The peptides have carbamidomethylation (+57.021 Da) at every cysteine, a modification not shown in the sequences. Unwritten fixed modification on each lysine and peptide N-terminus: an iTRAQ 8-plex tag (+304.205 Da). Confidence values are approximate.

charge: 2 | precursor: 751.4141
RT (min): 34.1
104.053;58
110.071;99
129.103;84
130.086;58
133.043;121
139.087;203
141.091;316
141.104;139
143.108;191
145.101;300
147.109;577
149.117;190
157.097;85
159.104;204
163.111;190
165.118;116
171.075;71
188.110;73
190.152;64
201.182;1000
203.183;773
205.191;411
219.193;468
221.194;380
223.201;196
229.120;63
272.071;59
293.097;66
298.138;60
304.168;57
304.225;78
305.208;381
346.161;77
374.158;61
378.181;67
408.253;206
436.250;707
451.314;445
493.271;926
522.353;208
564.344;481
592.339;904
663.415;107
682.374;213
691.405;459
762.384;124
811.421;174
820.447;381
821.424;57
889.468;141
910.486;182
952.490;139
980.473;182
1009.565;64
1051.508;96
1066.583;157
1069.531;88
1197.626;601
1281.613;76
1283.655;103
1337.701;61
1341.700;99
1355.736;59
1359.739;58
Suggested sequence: MGVVECAK (high)
Modifications: only the fixed ones
Theoretical neutral mass: 1500.8254 Da
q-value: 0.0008
Residues whose order the peaks leave open: none
Peak labels:
104.053 → imm M
133.043 → imm C(cam)
305.208 → intact tag
408.253 → a1
436.250 → b1
451.314 → y1
493.271 → b2
522.353 → y2
564.344 → a3
592.339 → b3
663.415 → a4
682.374 → y3
691.405 → b4
811.421 → y4
820.447 → b5
910.486 → y5
980.473 → b6
1009.565 → y6
1051.508 → b7
1066.583 → y7

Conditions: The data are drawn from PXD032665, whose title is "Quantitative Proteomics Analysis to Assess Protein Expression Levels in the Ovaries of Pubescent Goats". The sample was prepared from Capra hircus. The sample: strain: Anhui white goat; material: ovary; itraq mix: prepubertal and pubertal ovaries. Cleaved with trypsin. Acquisition instrument: Q Exactive HF.